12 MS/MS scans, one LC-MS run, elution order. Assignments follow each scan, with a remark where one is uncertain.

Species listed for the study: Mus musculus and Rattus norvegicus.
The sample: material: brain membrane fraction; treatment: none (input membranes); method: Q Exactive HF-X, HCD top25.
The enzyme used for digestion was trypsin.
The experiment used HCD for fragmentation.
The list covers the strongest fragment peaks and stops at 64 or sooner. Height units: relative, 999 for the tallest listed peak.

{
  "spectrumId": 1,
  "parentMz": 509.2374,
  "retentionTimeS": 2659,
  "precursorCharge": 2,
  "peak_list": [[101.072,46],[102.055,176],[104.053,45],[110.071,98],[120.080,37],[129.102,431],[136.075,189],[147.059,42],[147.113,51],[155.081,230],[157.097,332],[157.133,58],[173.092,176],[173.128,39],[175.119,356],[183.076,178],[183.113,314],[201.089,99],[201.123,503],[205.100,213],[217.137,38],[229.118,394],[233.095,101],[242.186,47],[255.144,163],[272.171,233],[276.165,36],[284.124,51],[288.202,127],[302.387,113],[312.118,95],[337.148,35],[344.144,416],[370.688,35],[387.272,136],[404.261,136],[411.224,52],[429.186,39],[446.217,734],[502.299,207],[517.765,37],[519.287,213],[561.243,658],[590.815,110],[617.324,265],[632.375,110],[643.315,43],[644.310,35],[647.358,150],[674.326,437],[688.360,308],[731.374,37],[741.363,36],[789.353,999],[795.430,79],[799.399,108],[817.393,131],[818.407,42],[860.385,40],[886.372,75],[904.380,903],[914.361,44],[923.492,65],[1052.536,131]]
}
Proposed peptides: {"LDDLDC[Propionamide]PR": 0.75}
Interpreted peaks:
175.119,y1
272.171,y2
446.217,y3
561.243,y4
674.326,y5
789.353,y6
904.380,y7
229.118,b2
344.144,b3
255.144,y2-NH3
429.186,y3-NH3
886.372,y7-H2O
201.123,a2

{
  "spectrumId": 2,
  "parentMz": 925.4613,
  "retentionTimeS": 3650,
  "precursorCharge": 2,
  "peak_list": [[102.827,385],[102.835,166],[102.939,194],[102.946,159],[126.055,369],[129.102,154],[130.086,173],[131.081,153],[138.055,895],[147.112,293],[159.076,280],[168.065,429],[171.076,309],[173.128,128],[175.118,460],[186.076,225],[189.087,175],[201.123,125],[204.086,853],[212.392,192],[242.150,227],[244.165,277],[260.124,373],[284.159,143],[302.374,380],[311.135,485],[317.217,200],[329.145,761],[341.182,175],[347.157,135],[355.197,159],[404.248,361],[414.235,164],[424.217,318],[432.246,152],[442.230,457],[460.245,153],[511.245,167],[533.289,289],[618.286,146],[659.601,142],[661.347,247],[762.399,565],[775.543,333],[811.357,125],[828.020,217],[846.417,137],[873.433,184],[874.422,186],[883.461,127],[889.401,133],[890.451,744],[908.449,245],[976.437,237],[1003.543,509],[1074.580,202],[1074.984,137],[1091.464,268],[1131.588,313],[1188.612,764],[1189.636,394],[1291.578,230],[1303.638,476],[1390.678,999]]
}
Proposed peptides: {"SATSLSN[Deamidated]GGAIQTQESGIK": 0.99}
Calculated monoisotopic mass: 1848.9065 Da; Error: +0.8 ppm; Bonds covered: 16 of 18
Interpreted peaks:
147.112,y1
317.217,y3
404.248,y4
533.289,y5
661.347,y6
762.399,y7
890.451,y8
1003.543,y9
1074.580,y10
1131.588,y11
1188.612,y12
1303.638,y13
1390.678,y14
846.417,y17++
159.076,b2
260.124,b3
347.157,b4
460.245,b5
129.102,y1-H2O
130.086,y1-NH3
873.433,y8-NH3
329.145,b4-H2O
442.230,b5-H2O
131.081,a2
432.246,a5
171.076,TS-H2O internal
173.128,SL-CO internal
189.087,TS internal
201.123,SL internal
242.150,IQ internal
414.235,AIQT internal
874.422,y8-NH3 13C

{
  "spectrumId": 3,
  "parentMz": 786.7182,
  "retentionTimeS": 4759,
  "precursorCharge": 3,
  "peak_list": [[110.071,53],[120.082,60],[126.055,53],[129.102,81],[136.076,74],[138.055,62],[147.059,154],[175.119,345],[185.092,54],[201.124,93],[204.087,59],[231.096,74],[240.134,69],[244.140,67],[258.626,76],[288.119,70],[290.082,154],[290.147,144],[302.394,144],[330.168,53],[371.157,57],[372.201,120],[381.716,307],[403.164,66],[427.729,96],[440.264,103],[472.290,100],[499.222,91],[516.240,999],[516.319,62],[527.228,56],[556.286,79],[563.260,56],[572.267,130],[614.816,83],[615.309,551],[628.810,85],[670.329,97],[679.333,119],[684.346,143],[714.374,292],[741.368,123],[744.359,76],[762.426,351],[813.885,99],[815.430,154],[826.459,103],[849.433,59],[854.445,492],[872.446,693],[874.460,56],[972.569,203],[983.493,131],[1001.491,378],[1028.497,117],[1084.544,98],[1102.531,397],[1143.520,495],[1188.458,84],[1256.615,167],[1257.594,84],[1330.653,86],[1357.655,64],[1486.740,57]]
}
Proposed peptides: {"SRQPSGAGLC[Propionamide]DITEGTVVPEDR": 0.75}
Interpreted peaks:
175.119,y1
290.147,y2
516.240,y4
258.626,y4++
615.309,y5
714.374,y6
815.430,y7
872.446,y8
1001.491,y9
1102.531,y10
1330.653,y12
244.140,b2
372.201,b3
556.286,b5
684.346,b7
741.368,b8
854.445,b9
427.729,b9++
1028.497,b10
1143.520,b11
572.267,b11++
1256.615,b12
628.810,b12++
1357.655,b13
679.333,b13++
499.222,y4-NH3
983.493,y9-H2O
1084.544,y10-H2O
563.260,b11-H2O++
670.329,b13-H2O++
813.885,b16-H2O++
826.459,a9
185.092,PS internal
201.124,TV internal
231.096,TE internal
288.119,TEG internal
290.082,C[Propionamide]D internal
330.168,DIT internal
403.164,LC[Propionamide]D internal

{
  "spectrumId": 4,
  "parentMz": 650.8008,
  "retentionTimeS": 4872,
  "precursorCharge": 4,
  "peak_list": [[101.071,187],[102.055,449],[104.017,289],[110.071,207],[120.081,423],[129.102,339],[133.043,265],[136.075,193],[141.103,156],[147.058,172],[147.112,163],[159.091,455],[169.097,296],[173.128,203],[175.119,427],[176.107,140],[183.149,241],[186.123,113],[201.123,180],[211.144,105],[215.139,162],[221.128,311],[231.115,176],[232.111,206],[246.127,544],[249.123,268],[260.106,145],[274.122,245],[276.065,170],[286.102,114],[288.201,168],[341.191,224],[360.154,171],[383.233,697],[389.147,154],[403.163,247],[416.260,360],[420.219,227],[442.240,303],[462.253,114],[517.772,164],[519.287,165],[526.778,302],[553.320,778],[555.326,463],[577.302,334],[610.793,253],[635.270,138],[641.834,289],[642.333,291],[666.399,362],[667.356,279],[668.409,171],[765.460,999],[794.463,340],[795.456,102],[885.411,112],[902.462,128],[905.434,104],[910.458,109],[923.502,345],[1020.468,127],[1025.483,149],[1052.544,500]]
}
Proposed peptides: {"C[Propionamide]VELDC[Carbamidomethyl]WDGKGEDQEPIITHGK": 0.40}
Interpreted peaks:
147.112,y1
341.191,y3
442.240,y4
555.326,y5
668.409,y6
765.460,y7
383.233,y7++
905.434,y16++
274.122,b2
403.163,b3
129.102,y1-H2O
186.123,y2-H2O
147.058,a1
246.127,a2
389.147,LDC[Carbamidomethyl] internal
101.071,imm(Q)
102.055,imm(E)
110.071,imm(H)
133.043,imm(C(cam))
159.091,imm(W)

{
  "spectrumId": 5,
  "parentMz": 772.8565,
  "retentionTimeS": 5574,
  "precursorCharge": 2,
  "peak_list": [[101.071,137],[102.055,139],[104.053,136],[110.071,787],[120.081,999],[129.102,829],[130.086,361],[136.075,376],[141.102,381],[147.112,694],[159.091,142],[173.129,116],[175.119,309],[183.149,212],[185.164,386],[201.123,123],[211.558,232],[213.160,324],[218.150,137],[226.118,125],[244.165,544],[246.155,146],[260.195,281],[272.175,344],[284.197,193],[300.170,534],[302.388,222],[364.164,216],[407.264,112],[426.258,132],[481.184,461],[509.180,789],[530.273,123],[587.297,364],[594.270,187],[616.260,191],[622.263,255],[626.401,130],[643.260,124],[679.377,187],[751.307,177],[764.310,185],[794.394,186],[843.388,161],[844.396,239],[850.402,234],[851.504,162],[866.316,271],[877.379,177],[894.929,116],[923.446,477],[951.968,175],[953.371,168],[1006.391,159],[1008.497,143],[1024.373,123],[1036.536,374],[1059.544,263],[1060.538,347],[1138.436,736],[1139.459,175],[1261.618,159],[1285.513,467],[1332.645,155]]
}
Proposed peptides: {"EE[Dehydrated]MHLEDSANFIK": 0.45, "E[Dehydrated]EMHLEDSANFIK": 0.45}
Positional isomers that this scan does not fully resolve.
Interpreted peaks, assuming the first:
147.112,y1
260.195,y2
407.264,y3
679.377,y6
794.394,y7
923.446,y8
1036.536,y9
587.297,y10++
509.180,b4
622.263,b5
751.307,b6
953.371,b8
1138.436,b10
1285.513,b11
643.260,b11++
129.102,y1-H2O
130.086,y1-NH3
1006.391,b9-H2O
102.055,a1
481.184,a4
594.270,a5
104.053,imm(M)
110.071,imm(H)
120.081,imm(F)

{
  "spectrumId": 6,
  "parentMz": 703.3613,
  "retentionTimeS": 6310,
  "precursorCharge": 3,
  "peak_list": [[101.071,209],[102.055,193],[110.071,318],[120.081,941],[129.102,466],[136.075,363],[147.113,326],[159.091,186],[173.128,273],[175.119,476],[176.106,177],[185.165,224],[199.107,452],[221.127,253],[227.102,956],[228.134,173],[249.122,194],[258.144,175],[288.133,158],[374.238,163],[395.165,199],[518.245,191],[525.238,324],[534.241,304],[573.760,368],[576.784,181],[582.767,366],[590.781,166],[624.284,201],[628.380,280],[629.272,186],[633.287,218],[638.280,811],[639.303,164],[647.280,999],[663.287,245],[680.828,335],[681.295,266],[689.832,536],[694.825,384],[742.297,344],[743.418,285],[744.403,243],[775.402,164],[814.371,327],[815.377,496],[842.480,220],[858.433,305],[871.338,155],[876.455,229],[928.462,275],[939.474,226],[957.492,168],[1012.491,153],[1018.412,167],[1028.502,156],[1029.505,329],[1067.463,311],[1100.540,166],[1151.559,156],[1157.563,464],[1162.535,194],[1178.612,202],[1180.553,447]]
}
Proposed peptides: {"K[Formyl]PTEFIGGVSSTTQSWVQK": 0.20, "KPT[Formyl]EFIGGVSSTTQSWVQK": 0.15}
Positional isomers that this scan does not fully resolve.
Interpreted peaks, assuming the first:
147.113,y1
374.238,y3
775.402,y6
876.455,y7
1151.559,y10
744.403,b6
858.433,b8
957.492,b9
258.144,y2-NH3
939.474,b9-H2O
129.102,a1
101.071,imm(Q)
102.055,imm(E)
120.081,imm(F)
159.091,imm(W)

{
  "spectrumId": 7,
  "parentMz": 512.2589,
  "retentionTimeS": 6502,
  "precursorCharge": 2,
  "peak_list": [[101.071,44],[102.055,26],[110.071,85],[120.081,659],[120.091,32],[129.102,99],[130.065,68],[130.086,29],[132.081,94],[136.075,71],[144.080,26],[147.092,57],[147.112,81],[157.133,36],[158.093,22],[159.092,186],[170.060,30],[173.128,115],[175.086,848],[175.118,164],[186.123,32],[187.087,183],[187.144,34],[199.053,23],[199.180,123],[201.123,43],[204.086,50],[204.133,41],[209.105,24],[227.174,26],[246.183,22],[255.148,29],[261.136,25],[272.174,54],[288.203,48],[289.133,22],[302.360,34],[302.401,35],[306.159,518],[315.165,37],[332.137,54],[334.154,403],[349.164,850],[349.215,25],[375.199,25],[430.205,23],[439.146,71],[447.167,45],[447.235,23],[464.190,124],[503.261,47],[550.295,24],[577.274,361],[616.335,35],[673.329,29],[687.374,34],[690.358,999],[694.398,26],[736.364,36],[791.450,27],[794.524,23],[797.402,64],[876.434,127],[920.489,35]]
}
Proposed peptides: {"FWLIDC[Propionamide]R": 0.90}
Calculated monoisotopic mass: 1022.5008 Da; Error: +2.4 ppm; Bonds covered: 6 of 6
Interpreted peaks:
175.118,y1
349.164,y2
464.190,y3
577.274,y4
690.358,y5
876.434,y6
334.154,b2
447.235,b3
158.093,y1-NH3
332.137,y2-NH3
447.167,y3-NH3
673.329,y5-NH3
430.205,y6-NH3++
306.159,a2
199.180,LI-CO internal
227.174,LI internal
120.081,imm(F)
159.092,imm(W)

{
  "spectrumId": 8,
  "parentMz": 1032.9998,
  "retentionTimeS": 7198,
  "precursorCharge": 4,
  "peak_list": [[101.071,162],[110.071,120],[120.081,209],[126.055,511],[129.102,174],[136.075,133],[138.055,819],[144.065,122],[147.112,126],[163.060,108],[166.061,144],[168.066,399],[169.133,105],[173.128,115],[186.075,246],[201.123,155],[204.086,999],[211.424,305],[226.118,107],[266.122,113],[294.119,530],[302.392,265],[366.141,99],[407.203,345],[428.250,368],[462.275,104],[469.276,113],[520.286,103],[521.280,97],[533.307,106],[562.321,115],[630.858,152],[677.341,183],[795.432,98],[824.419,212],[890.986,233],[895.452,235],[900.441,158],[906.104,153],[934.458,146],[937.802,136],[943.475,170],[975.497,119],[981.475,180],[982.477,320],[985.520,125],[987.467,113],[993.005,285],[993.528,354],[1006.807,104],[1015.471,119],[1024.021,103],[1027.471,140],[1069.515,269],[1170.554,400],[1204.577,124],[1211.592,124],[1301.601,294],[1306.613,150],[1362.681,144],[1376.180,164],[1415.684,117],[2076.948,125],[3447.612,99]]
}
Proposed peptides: {"[Formyl]-HQLLEADISAHEDRLKDLNSQADSLMTSSAFDTSQVK": 0.40}
Interpreted peaks:
147.112,y1
562.321,y5
677.341,y6
824.419,y7
895.452,y8
982.477,y9
1069.515,y10
1170.554,y11
1301.601,y12
166.061,b1
294.119,b2
407.203,b3
520.286,b4
943.475,b25+++
129.102,y1-H2O
934.458,b16-NH3++
266.122,a2
101.071,imm(Q)
110.071,imm(H)
120.081,imm(F)

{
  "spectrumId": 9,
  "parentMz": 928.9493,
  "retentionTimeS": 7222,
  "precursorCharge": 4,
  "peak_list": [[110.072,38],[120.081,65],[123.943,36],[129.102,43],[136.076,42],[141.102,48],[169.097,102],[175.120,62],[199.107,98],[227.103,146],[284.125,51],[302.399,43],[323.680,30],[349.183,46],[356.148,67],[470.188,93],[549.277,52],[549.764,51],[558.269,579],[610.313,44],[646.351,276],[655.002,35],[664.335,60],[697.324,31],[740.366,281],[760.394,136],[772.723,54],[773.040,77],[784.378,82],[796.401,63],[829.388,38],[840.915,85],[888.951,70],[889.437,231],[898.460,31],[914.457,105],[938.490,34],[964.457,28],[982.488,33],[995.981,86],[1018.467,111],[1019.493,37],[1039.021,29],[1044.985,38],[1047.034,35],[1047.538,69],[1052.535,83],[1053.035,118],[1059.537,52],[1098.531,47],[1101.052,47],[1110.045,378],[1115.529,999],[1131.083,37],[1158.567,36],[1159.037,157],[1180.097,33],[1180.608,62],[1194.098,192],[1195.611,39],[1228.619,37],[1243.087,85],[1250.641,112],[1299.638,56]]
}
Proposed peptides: {"GS[Phospho]PSLHAVLERDEGHLFYIDPAIPEENPSLSSR": 0.60, "GSPS[Phospho]LHAVLERDEGHLFYIDPAIPEENPSLSSR": 0.20}
Positional isomers that this scan does not fully resolve.
Interpreted peaks, assuming the first:
175.120,y1
349.183,y3
646.351,y6
323.680,y6++
760.394,y7
889.437,y8
1018.467,y9
1115.529,y10
558.269,y10++
1228.619,y11
1299.638,y12
1044.985,b18++
1159.037,b20++
773.040,b20+++
1243.087,b22++
549.764,y10-NH3++
784.378,b15-H3PO4++
840.915,b16-H3PO4++
914.457,b17-H3PO4++
995.981,b18-H3PO4++
1052.535,b19-H3PO4++
1110.045,b20-H3PO4++
1158.567,b21-H3PO4++
1194.098,b22-H3PO4++
1250.641,b23-H3PO4++
141.102,PA-CO internal
169.097,PA internal
199.107,PE-CO internal
227.103,PE internal
284.125,DPA internal
356.148,PEE internal
470.188,PEEN internal
110.072,imm(H)
120.081,imm(F)
136.076,imm(Y)
1053.035,b19-H3PO4++ 13C

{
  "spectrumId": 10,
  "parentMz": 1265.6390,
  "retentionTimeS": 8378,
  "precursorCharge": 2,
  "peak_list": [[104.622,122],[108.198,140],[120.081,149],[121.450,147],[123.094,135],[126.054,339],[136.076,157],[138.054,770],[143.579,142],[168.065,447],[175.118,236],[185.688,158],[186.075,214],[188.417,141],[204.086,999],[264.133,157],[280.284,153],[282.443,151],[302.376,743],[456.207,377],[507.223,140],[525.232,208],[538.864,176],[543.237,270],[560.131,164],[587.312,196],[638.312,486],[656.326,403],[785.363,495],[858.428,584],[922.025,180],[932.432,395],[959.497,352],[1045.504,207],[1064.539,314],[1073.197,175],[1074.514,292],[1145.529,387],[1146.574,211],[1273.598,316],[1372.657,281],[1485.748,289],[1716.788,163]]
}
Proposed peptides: {"[Formyl]-IGQESLEFILVQADTPSSPSIDR": 0.90}
Calculated monoisotopic mass: 2529.2599 Da; Error: +1.4 ppm; Bonds covered: 12 of 22
Interpreted peaks:
175.118,y1
587.312,y5
858.428,y8
1145.529,y11
1273.598,y12
1372.657,y13
1485.748,y14
456.207,b4
543.237,b5
656.326,b6
785.363,b7
932.432,b8
1045.504,b9
525.232,b5-H2O
638.312,b6-H2O
120.081,imm(F)

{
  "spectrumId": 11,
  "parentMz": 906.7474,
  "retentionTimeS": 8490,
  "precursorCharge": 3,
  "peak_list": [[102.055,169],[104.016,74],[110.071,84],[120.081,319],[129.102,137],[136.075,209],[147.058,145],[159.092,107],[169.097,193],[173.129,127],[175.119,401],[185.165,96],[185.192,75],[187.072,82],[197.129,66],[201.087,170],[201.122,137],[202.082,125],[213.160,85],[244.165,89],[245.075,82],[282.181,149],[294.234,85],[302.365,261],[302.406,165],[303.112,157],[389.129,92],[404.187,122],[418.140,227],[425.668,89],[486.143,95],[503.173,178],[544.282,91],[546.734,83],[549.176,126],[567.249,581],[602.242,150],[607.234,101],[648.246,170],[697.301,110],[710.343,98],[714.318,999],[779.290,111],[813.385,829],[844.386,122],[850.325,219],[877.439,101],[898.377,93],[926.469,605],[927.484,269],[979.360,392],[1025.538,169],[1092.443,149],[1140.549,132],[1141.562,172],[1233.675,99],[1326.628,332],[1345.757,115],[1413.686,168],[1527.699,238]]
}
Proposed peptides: {"C[Propionamide]QDMVMAELVNSGEDVLVFYNDR": 0.70}
Interpreted peaks:
175.119,y1
404.187,y3
567.249,y4
714.318,y5
813.385,y6
926.469,y7
1025.538,y8
1326.628,y11
1527.699,y13
303.112,b2
418.140,b3
549.176,b4
648.246,b5
779.290,b6
850.325,b7
979.360,b8
1092.443,b9
147.058,a1
185.165,LV-CO internal
187.072,GE internal
201.087,AE internal
202.082,NS internal
213.160,LV internal
245.075,ED internal
389.129,SGED internal
102.055,imm(E)
120.081,imm(F)
136.075,imm(Y)
927.484,y7 13C

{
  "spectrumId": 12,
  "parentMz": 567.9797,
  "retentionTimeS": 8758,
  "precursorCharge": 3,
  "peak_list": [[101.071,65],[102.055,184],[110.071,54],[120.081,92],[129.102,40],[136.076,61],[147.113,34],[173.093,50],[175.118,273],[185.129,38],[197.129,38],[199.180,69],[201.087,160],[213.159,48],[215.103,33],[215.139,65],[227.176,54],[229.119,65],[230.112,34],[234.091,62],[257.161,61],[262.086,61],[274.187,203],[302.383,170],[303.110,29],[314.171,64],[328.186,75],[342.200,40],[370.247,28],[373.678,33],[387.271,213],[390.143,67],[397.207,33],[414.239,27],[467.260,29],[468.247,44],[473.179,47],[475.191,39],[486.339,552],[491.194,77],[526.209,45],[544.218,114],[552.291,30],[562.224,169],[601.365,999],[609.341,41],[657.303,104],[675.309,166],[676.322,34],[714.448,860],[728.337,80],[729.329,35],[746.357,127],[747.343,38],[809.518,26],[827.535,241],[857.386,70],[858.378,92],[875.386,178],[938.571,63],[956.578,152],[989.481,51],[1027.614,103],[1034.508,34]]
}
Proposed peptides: {"SC[Propionamide]QTALAEILDVLVR": 0.75}
Interpreted peaks:
175.118,y1
274.187,y2
387.271,y3
486.339,y4
601.365,y5
714.448,y6
827.535,y7
956.578,y8
1027.614,y9
262.086,b2
390.143,b3
491.194,b4
562.224,b5
675.309,b6
746.357,b7
875.386,b8
257.161,y2-NH3
370.247,y3-NH3
809.518,y7-H2O
938.571,y8-H2O
473.179,b4-H2O
544.218,b5-H2O
657.303,b6-H2O
728.337,b7-H2O
729.329,b7-NH3
857.386,b8-H2O
234.091,a2
173.093,TA internal
185.129,AL internal
199.180,IL-CO internal
201.087,AE internal
213.159,VL internal
215.103,DV internal
227.176,IL internal
229.119,LD internal
230.112,QT internal
303.110,C[Propionamide]Q internal
314.171,LAE internal
328.186,LDV internal
342.200,ILD internal
414.239,QTAL internal
475.191,C[Propionamide]QTA internal
101.071,imm(Q)
102.055,imm(E)
676.322,b6 13C